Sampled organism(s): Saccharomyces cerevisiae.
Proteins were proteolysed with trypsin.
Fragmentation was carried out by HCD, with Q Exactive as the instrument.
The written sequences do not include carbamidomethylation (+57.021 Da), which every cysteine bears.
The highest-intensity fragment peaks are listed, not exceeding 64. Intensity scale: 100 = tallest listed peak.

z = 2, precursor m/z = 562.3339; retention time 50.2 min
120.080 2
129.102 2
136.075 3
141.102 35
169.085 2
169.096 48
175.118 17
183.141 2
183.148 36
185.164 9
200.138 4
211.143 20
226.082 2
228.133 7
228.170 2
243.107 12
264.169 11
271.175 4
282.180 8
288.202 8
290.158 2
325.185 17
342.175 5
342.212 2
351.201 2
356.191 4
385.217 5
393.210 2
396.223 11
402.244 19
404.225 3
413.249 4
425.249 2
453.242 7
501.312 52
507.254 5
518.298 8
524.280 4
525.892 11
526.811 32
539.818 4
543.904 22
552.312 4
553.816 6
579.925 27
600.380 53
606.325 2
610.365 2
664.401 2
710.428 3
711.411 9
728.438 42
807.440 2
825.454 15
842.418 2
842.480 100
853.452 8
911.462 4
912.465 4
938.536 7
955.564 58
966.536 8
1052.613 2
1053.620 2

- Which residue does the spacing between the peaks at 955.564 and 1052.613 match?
  The residue mass of proline (P) is 97.053, which matches the gap of 97.049.

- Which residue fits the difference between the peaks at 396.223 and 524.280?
  The spacing comes out at 128.057. That corresponds to glutamine (Q), residue mass 128.059.

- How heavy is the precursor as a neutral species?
  Mass (neutral) 1122.653 Da, computed as (m/z − 1.00728) × 2.

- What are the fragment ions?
  175.118 = y1; 288.202 = y2; 402.244 = y3; 501.312 = y4; 600.380 = y5; 728.438 = y6; 842.480 = y7; 955.564 = y8; 1052.613 = y9; 526.811 = y9^2; 169.096 = b2; 282.180 = b3; 396.223 = b4; 524.280 = b5; 271.175 = y2-NH3; 385.217 = y3-NH3; 711.411 = y6-NH3; 825.454 = y7-NH3; 938.536 = y8-NH3; 518.298 = y9-NH3^2; 264.169 = b3-H2O; 507.254 = b5-NH3; 606.325 = b6-NH3; 141.102 = a2; 553.816 = precursor-NH3^2; 183.148 = int PL-CO; 200.138 = int LN-CO; 211.143 = int PL; 228.133 = int LN; 243.107 = int NQ; 325.185 = int PLN; 342.175 = int NQV; 356.191 = int LNQ; 453.242 = int PLNQ; 552.312 = int PLNQV; 1053.620 = y9+i

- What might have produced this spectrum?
  APLNQVVNLR [near certain]